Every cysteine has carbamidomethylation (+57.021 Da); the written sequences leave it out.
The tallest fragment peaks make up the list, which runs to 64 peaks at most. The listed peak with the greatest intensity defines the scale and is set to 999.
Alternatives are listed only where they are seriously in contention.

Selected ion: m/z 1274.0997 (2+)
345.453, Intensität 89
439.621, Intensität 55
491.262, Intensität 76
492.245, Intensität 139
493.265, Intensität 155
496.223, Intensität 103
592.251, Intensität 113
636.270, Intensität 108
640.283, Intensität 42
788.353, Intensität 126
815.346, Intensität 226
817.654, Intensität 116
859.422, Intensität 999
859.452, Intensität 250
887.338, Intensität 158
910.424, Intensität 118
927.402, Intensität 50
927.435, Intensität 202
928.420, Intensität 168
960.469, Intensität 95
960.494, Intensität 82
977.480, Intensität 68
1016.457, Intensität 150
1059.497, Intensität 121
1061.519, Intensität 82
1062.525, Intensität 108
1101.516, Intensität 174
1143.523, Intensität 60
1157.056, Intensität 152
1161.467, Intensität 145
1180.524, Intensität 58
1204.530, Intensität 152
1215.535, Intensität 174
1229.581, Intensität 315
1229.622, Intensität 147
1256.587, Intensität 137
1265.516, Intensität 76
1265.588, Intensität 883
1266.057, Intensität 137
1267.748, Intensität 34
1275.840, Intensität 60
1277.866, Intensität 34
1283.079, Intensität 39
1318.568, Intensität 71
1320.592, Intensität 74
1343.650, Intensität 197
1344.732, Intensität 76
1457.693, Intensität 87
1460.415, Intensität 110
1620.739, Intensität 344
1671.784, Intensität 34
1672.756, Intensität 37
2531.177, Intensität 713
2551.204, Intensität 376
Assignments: y5 at 491.26, y9 at 859.42, b8 at 927.44, y10 at 960.47, y11 at 1061.52, y11+i at 1062.53, b10 at 1204.53, y13 at 1229.62, precursor-NH3(2+) at 1265.59, b11 at 1318.57, y14 at 1343.65, y15 at 1457.69, y16 at 1620.74
Leading candidate: MSGYVFELYNNPATTGPDVTTGGR
How sure: 0.90
Mods: none
Molecular formula: C111H167N29O38S
Monoisotopic mass: 2546.1748 Da
Precursor error: +4.0 ppm
Explained intensity: 39%
Cleavages seen: 8 of 23
Neutral mass: 2546.185 Da
Residues the ladder does not order: M1-L8, P12-A13, G16-V19, T20-R24

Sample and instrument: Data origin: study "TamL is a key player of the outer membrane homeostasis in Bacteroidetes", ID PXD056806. Sample source (organism): Flavobacterium johnsoniae. Sample conditions: medium: CYE medium. Digest: trypsin. Mass spectrometer used: timsTOF Pro.